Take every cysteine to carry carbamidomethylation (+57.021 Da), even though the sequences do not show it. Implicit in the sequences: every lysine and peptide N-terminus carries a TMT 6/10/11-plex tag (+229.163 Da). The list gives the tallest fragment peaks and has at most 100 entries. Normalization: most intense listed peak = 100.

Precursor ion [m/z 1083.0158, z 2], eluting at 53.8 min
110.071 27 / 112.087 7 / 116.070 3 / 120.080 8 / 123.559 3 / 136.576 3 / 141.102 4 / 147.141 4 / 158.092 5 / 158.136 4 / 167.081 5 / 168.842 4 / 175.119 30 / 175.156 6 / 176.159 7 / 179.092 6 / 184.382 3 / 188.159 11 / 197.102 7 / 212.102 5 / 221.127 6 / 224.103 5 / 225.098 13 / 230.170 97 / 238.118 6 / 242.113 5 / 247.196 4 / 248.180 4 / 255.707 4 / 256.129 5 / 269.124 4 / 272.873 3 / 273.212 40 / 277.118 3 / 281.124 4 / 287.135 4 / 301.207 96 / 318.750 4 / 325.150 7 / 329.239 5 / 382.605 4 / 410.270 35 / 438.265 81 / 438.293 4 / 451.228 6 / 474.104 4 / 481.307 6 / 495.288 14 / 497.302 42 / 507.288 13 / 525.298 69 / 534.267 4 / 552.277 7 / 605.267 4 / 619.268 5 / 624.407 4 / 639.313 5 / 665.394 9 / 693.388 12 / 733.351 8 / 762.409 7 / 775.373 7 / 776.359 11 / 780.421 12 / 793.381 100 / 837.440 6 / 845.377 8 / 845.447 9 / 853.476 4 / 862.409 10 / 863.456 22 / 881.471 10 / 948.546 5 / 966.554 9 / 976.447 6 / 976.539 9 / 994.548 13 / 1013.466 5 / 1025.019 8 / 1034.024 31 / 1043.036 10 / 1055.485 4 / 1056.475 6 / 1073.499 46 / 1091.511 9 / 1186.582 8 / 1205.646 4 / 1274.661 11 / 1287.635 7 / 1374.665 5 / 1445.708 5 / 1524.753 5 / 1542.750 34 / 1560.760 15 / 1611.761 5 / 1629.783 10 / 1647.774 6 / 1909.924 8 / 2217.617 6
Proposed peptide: AHSPASTLPNS(ph)PGSTFER
Confidence in the match: 0.99
Modifications: phosphorylation on S11
Chemical formula: C87[13C]4H143N25[15N]O33P
Calculated mass: 2164.0153 Da
Error: +0.8 ppm
Share of listed intensity explained: 79%
Cleavages seen: 13 of 17
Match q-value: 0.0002
From protein: Collagen alpha-1(XVII) chain (COL17A1, Q9UMD9)
Organism: Homo sapiens
Order taken from the database: P4-A5, P9-N10, P12-G13, F16-E17
Peaks accounted for: {"y1": 175.119, "y3": 451.228, "y4": 552.277, "y5": 639.313, "y7": 793.381, "b1": 301.207, "b2": 438.265, "b3": 525.298, "b5": 693.388, "b6": 780.421, "b7": 881.471, "b8": 994.548, "b10": 1205.646, "y1-NH3": 158.092, "y2-NH3": 287.135, "y4-H2O": 534.267, "y7-H2O": 775.373, "y7-NH3": 776.359, "y8-H3PO4": 862.409, "y9-H3PO4": 976.447, "y10-H3PO4": 1073.499, "y11-H3PO4": 1186.582, "y12-H3PO4": 1287.635, "y13-H3PO4": 1374.665, "y14-H3PO4": 1445.708, "y15-H3PO4": 1542.750, "y16-H3PO4": 1629.783, "b3-H2O": 507.288, "b6-H2O": 762.409, "b7-H2O": 863.456, "b8-H2O": 976.539, "b11-H3PO4": 1274.661, "a1": 273.212, "a2": 410.270, "a3": 497.302, "a5": 665.394, "a7": 853.476, "a8": 966.554, "precursor-H3PO4(2+)": 1034.024, "internal HS-CO": 197.102, "internal PN": 212.102, "internal PGS-H2O": 224.103, "internal HS": 225.098, "internal SPA-H2O": 238.118, "internal PGS": 242.113, "internal SPA": 256.129, "internal FE": 277.118, "internal PGSTFE": 619.268, "immonium H": 110.071, "immonium R-NH3": 112.087, "immonium F": 120.080, "whole tag": 230.170}

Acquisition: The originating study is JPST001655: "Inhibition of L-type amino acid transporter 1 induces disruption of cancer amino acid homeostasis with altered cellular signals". Sampled organism(s): Homo sapiens. Recorded for this sample: material: biliary tract cancer cells; strain: KKU-213; time: 30 min; extract: Fe(III)-IMAC phosphopeptide enrichment. The proteins were cleaved with trypsin. These spectra were measured on Q Exactive.